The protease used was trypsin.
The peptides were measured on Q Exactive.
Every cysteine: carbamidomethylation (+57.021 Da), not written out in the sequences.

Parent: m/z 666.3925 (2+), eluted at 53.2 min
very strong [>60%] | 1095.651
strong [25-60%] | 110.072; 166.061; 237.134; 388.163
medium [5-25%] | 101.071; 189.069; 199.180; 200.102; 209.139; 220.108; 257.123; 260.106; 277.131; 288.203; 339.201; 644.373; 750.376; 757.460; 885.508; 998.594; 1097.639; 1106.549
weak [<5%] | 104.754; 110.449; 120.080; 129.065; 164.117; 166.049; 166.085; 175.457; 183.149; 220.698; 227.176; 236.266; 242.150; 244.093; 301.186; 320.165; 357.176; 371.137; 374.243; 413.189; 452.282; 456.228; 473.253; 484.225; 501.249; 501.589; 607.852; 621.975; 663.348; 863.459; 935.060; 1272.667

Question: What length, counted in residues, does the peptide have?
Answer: Length: 11 residues.

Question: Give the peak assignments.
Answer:
  288.203 y2
  644.373 y5
  757.460 y6
  885.508 y7
  998.594 y8
  1095.651 y9
  237.134 b2
  607.852 y10-H2O++
  209.139 a2
  242.150 LQ internal
  339.201 PLQ internal
  357.176 VQE internal
  101.071 immonium Q
  110.072 immonium H

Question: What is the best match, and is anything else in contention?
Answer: VHPLQIVQELR - confident